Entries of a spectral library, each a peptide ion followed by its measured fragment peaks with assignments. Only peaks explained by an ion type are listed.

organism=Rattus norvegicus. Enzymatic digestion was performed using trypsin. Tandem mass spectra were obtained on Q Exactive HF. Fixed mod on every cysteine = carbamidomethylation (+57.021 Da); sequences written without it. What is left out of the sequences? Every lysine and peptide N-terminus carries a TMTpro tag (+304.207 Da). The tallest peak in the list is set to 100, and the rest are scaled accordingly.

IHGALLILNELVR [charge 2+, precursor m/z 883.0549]
110.071 17 imm. H
175.119 9 y1
305.215 15 whole tag
387.271 3 y3
390.304 13 a1
418.299 31 b1
527.363 3 a2
555.358 6 b2
612.379 3 b3
683.417 5 b4
743.442 4 y6
796.501 10 b5
856.526 4 y7
909.585 11 b6
969.611 5 y8
1022.669 7 b7
1082.695 6 y9
1135.756 3 b8
1153.732 5 y10
1210.753 23 y11
1249.795 3 b9
1330.789 4 y12-NH3
1347.813 45 y12
1378.839 7 b10
1765.103 100 precursor
ID confidence: firm